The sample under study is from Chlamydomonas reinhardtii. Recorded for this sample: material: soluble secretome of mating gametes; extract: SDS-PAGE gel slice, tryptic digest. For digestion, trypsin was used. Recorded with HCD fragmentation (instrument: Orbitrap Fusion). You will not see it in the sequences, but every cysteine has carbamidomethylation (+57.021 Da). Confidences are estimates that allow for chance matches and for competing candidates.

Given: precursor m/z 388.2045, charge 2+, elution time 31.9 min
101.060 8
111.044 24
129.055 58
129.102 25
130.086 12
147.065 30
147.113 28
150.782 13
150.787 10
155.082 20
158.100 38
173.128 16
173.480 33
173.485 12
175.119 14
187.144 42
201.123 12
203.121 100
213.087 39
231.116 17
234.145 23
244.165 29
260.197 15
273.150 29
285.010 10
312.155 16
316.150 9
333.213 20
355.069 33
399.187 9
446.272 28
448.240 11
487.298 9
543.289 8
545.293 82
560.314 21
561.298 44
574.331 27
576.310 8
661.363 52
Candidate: MVPDVSK
How sure: 99%
Mods: none
Formula: C33H58N8O11S
Calculated mass: 774.3946 Da
Mass error: -0.2 ppm
Intensity explained: 36%
Bonds covered: 5 of 6
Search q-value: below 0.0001
Protein: spermidine synthase (CHLRE_12g558450v5, A8JGX0)
Species: Chlamydomonas reinhardtii
Measured neutral mass: 774.394 Da
Order not shown by the fragments: M1-V2
Peak annotations:
* 203.121 = a2
* 545.293 = y5
* 273.150 = y5(2+)
* 147.113 = y1
* 129.102 = y1-18
* 234.145 = y2
* 333.213 = y3
* 231.116 = b2
* 312.155 = internal-VPD
* 130.086 = y1-17
* 448.240 = y4
* 399.187 = internal-PDVS